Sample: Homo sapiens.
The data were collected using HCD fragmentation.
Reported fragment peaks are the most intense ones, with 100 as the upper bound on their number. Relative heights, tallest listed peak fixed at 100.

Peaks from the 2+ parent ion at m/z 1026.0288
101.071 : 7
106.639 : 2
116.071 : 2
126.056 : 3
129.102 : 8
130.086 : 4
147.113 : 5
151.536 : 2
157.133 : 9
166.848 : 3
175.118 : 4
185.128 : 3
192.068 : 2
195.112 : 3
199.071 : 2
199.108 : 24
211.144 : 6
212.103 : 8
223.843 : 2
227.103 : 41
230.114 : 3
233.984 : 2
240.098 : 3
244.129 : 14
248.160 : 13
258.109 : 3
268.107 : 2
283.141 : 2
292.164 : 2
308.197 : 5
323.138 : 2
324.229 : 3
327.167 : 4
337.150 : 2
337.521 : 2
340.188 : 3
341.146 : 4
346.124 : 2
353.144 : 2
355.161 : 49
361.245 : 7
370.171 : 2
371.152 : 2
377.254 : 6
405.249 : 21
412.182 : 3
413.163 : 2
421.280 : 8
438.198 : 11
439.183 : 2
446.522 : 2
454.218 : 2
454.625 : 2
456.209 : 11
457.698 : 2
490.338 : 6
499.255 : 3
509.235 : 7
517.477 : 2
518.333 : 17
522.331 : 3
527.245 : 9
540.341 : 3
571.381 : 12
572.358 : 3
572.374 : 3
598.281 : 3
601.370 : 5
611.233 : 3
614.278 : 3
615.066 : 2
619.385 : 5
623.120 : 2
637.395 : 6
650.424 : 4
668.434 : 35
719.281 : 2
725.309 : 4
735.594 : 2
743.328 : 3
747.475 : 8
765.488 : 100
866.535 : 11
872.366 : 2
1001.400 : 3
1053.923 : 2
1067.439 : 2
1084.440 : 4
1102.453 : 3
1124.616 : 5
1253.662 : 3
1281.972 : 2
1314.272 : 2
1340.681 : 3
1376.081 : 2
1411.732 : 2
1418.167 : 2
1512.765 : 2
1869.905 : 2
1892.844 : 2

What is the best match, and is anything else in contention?
ALPEQTASEEETPPPLLTK (confidence 0.99)

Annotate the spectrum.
{"imm Q": 101.071, "y1-18": 129.102, "y1-17": 130.086, "y1": 147.113, "a2": 157.133, "b2": 185.128, "y2": 248.160, "PPP internal": 292.164, "PPL internal": 308.197, "PLL internal": 324.229, "PEQ-18 internal": 337.150, "LPE internal": 340.188, "SEE internal": 346.124, "PEQ internal": 355.161, "y3": 361.245, "PPPL internal": 405.249, "PPLL internal": 421.280, "PEQT internal": 456.209, "PPPLL internal": 518.333, "PPLLT internal": 522.331, "PEQTA internal": 527.245, "y5": 571.381, "PEQTAS internal": 614.278, "PPPLLT internal": 619.385, "y6-18": 650.424, "y6": 668.434, "y7-18": 747.475, "y7": 765.488, "y8": 866.535, "y10": 1124.616, "y11": 1253.662, "y13": 1411.732}

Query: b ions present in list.
b2.